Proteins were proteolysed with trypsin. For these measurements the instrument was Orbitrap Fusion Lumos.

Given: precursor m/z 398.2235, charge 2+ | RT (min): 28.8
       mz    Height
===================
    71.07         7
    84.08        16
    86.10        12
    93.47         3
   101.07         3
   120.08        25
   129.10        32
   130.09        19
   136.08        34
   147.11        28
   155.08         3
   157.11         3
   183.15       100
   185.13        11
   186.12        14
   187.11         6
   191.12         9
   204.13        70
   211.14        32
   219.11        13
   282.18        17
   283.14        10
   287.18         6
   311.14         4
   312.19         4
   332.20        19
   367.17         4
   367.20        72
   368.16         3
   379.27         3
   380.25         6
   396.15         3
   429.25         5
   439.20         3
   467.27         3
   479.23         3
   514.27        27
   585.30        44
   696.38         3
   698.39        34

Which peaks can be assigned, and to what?
147.11 y1 +K | 204.13 y2 +G | 367.20 y3 +Y | 514.27 y4 +F | 585.30 y5 +A | 698.39 y6 +L | 211.14 b2 +PL | 282.18 b3 +A | 429.25 b4 +F | 129.10 y1-H2O | 130.09 y1-NH3 | 186.12 y2-H2O | 187.11 y2-NH3 | 183.15 a2 | 185.13 internal LA | 191.12 internal AF-CO | 219.11 internal AF | 283.14 internal FY-CO | 311.14 internal FY | 332.20 internal LAF | 368.16 internal FYG | 439.20 internal AFYG | 84.08 Imm-K-NH3 | 86.10 Imm-L/I | 120.08 Imm-F | 136.08 Imm-Y

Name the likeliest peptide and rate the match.
PLAFYGK (99%)

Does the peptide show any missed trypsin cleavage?
The peptide contains none.